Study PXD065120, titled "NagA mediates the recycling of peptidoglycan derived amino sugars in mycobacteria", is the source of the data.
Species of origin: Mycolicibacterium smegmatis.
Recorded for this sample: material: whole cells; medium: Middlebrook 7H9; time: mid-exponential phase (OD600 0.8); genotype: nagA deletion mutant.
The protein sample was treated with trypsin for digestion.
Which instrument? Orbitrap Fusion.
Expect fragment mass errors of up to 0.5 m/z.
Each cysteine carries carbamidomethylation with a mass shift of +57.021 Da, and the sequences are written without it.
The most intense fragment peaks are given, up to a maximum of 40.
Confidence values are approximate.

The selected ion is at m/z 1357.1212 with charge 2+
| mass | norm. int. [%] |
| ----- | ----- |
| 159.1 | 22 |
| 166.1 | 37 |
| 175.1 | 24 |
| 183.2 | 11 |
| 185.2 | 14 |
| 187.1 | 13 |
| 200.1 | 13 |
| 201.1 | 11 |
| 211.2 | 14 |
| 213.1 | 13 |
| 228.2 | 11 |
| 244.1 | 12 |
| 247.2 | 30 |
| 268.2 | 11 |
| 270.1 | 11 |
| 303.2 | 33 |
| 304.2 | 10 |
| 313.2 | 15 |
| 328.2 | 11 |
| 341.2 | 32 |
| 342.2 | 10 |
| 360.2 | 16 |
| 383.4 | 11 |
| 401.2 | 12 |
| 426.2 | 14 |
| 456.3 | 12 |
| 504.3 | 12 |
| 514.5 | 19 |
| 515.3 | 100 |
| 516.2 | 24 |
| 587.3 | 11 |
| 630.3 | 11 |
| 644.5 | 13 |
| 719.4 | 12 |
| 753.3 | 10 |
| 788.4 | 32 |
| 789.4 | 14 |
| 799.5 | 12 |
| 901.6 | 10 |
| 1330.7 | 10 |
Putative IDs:
#1 VM(+15.99)LPGWYGTGSAFENWIGTDPDGAR (prob. 90%)
Modifications: oxidation on M2; Theoretical neutral mass: 2712.2279 Da; Precursor error: -0.0 ppm; Intensity explained: 52%; Backbone bonds with an ion: 10 of 24; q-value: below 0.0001; Protein's organism: Mycolicibacterium smegmatis; Residues whose order the peaks leave open: V1-M2, P4-G5, W6-F13, E14-W16, G18-T19, P21-D22, G23-A24
Peak assignments:
- 175.1: y1
- 303.2: y3
- 515.3: y5
- 630.3: y6
- 788.4: y8
- 901.6: y9
- 1330.7: y12
- 247.2: b2
- 360.2: b3
- 514.5: b5
- 228.2: y2-H2O
- 401.2: y4-NH3
- 159.1: W immonium
- 516.2: y5 13C
- 789.4: y8 13C